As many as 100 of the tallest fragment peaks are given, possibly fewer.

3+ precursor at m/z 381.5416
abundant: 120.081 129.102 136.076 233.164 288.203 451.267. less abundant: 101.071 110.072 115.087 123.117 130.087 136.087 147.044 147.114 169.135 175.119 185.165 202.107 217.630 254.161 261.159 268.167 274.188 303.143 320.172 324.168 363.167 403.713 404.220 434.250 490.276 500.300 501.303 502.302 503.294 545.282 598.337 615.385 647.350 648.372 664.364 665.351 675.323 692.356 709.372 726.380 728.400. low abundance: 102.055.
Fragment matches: y1+ +R at 175.119, y2+ +L at 288.203, y3+ +Y at 451.267, y4+ +F at 598.337, y7++ +RPQ at 490.276, b2+ +YR at 320.172, b4+ +PQ at 545.282, b5+ +F at 692.356, y5-NH3+ at 709.372, y6-NH3++ at 403.713, b2-NH3+ at 303.143, b5-NH3+ at 675.323, int(RP) at 254.161, imm(Q) at 101.071, imm(F) at 120.081, imm(Y) at 136.076
Interpretation: YRPQFYLR
Confidence in the match: 0.50
Lower-ranked matches: YRPQFYIR (0.50)

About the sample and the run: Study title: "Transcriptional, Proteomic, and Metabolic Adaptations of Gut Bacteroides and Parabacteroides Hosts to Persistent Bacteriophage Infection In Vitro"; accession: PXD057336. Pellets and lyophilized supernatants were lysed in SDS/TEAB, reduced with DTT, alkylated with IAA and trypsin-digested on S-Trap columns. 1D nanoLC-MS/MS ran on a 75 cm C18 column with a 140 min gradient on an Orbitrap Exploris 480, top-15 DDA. The protein sample was treated with trypsin for digestion. Fragmentation was carried out by HCD, with Orbitrap Exploris 480 as the instrument.